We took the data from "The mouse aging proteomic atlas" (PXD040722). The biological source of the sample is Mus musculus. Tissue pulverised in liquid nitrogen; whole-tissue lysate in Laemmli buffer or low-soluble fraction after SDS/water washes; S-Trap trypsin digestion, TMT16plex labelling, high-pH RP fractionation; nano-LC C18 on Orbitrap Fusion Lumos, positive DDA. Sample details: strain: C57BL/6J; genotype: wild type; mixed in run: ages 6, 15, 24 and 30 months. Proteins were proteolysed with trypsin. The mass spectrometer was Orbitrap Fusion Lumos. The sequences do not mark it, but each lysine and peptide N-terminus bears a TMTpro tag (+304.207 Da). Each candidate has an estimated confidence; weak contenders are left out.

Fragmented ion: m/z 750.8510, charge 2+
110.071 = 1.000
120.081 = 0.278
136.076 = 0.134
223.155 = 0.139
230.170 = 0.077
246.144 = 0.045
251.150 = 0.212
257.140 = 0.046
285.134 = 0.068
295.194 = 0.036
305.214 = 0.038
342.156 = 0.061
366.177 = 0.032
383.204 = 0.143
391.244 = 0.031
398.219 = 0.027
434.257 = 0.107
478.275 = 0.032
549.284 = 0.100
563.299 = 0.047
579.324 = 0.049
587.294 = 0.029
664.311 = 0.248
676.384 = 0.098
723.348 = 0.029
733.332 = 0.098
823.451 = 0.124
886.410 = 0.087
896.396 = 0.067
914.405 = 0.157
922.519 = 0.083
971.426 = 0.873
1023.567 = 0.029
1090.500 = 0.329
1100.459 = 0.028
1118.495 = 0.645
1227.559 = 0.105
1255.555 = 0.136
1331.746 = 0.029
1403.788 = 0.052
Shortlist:
- EDDSYGFHLN, probability 0.99
Calculated mass: 1499.6853 Da; Precursor error: +1.4 ppm; Explained intensity: 87%; Backbone bonds with an ion: 7 of 9; Protein match: Na(+)/H(+) exchange regulatory cofactor NHE-RF3 (Pdzk1, Q9JIL4); Precursor neutral mass: 1499.687 Da; Peptide ends: one end was not made by the enzyme; Stretches of unproven order: S4-Y5, L9-N10
Marked peaks:
m/z 246.144: y2 +LN
m/z 383.204: y3 +H
m/z 587.294: y5 +GF
m/z 434.257: b1 +E
m/z 549.284: b2 +D
m/z 664.311: b3 +D
m/z 914.405: b5 +SY
m/z 971.426: b6 +G
m/z 1118.495: b7 +F
m/z 1255.555: b8 +H
m/z 366.177: y3-NH3
m/z 733.332: b4-H2O
m/z 896.396: b5-H2O
m/z 886.410: a5
m/z 1090.500: a7
m/z 1227.559: a8
m/z 223.155: internal HL-CO
m/z 251.150: internal HL
m/z 257.140: internal FH-CO
m/z 285.134: internal FH
m/z 342.156: internal GFH
m/z 398.219: internal FHL
m/z 110.071: imm H
m/z 120.081: imm F
m/z 136.076: imm Y
m/z 305.214: cleaved tag